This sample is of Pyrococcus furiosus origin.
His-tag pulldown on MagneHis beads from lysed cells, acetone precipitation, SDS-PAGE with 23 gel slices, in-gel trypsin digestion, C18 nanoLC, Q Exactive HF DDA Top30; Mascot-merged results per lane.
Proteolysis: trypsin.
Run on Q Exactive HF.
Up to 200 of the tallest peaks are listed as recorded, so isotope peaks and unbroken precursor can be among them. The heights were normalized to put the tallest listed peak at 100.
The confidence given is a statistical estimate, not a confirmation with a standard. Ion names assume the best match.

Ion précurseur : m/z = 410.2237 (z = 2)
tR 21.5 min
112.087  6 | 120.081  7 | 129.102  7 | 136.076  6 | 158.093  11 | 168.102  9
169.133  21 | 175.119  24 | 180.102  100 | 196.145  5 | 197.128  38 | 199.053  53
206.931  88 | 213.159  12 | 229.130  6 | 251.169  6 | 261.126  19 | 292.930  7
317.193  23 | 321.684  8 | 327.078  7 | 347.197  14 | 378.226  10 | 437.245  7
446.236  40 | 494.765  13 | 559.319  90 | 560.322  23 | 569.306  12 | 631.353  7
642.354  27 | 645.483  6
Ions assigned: 175.119 y1 +R; 317.193 y3 +AA; 446.236 y4 +E; 559.319 y5 +L; 261.126 b2 +LM(+15.99); 158.093 y1-NH3; 229.130 y2-NH3; 642.354 y6-CH4SO; 197.128 b2-CH4SO; 378.226 p-CH4SO++; 112.087 Imm-R-NH3; 560.322 y5 M+1
Best hit: LM(+15.99)LEAAR [99%]
PTMs: oxidation on M2
Elemental formula: C34H62N10O11S
Theoretical neutral mass: 818.4320 Da
Error: +1.0 ppm
Share of listed intensity explained: 44%
Bond coverage: 4 of 6
Organism: Pyrococcus furiosus